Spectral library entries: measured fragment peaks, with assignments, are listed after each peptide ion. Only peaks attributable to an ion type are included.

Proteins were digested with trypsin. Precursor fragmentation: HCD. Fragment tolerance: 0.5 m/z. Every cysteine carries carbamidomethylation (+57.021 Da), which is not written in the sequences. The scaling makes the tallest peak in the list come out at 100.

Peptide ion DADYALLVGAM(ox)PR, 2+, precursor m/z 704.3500
136.19|21% [immonium Y]; 159.13|15% [a2]; 175.22|8% [y1]; 187.13|11% [b2]
255.25|11% [y2-NH3]; 272.19|14% [y2]; 302.20|40% [b3]; 419.22|11% [y3]
465.13|11% [b4]; 473.22|7% [y4-NH3]; 490.37|19% [y4]; 508.31|12% [a5]
536.21|36% [b5]; 547.35|100% [y5]; 548.18|13% [y5 13C]; 646.40|80% [y6]
647.47|28% [y6 13C]; 649.34|48% [b6]; 695.52|40% [parent-H2O++]; 744.37|12% [b7-H2O]
759.53|56% [y7]; 760.53|7% [y7 13C]; 872.59|50% [y8]; 873.50|10% [y8 13C]
943.68|29% [y9]; 944.74|10% [y9 13C]
Confidence: firm, 99%

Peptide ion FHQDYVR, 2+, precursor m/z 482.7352
110.15|42% [immonium H]; 175.21|24% [y1]; 257.22|20% [a2 or y2-NH3]; 285.20|58% [b2]
409.30|45% [y6++]; 437.43|28% [y3]; 438.41|7% [y3 13C]; 528.39|8% [b4]
552.35|16% [y4]; 662.49|6% [y5-H2O]; 663.40|18% [y5-NH3 or a5]; 680.46|100% [y5]
681.47|14% [y5 13C]
Confidence: firm, 98%

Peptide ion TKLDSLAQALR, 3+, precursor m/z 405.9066
175.19|92% [y1]; 288.38|23% [y2]; 343.28|21% [b3]; 359.35|75% [y3]
360.27|21% [y3 13C]; 470.36|39% [y4-NH3]; 487.45|100% [y4]; 488.36|20% [y4 13C]
558.46|75% [y5]; 658.43|21% [b6]
Confidence: firm, 99%

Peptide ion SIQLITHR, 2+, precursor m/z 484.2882
173.22|100% [a2]; 175.18|15% [y1]; 201.22|24% [b2]; 294.23|16% [y2-H2O]
312.26|13% [y2 or b3-NH3]; 329.24|25% [b3]; 375.46|35% [y6-H2O++]; 413.34|30% [y3]
442.36|12% [b4]; 526.39|37% [y4]; 639.55|49% [y5]; 640.44|7% [y5 13C]
749.54|8% [y6-H2O]; 750.49|14% [y6-NH3]; 767.53|63% [y6]; 768.54|10% [y6 13C]
Confidence: firm, 99%